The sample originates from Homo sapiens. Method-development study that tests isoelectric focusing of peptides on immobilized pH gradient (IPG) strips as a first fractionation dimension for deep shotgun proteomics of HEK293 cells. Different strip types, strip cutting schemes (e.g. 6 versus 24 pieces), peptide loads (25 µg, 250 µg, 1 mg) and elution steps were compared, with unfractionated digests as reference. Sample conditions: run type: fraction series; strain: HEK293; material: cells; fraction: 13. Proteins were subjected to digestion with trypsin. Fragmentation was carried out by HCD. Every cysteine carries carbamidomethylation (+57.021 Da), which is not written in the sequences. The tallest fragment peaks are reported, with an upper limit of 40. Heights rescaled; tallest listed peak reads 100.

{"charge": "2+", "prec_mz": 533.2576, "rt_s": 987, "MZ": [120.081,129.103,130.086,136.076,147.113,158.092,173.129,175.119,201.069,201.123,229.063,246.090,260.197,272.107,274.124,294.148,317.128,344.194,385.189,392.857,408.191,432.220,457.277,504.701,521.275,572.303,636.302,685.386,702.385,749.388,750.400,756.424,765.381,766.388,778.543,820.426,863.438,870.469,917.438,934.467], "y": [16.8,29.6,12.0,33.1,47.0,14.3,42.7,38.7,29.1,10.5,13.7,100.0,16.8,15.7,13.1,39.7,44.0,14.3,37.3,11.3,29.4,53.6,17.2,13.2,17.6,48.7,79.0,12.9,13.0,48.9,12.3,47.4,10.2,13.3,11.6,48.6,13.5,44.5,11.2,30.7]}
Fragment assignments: 147.11 y(1), 294.15 y(2), 408.19 y(3), 521.28 y(4), 636.30 y(5), 749.39 y(6), 820.43 y(7), 934.47 y(8), 246.09 b(2), 317.13 b(3), 129.10 y(1)-H2O, 130.09 y(1)-NH3, 344.19 y(3)-CH4SO, 457.28 y(4)-CH4SO, 572.30 y(5)-CH4SO, 685.39 y(6)-CH4SO, 756.42 y(7)-CH4SO, 870.47 y(8)-CH4SO, 917.44 y(8)-NH3, 229.06 b(2)-NH3
Call: MNALDLNM[Oxidation]K
Match probability: 99%
PTMs: oxidation on M8
Elemental formula: C43H76N12O15S2
Precursor error: +1.1 ppm
Bonds covered: 8 of 8
Protein's organism: Homo sapiens
Observed mass: 1064.501 Da
Residues whose order the peaks leave open: none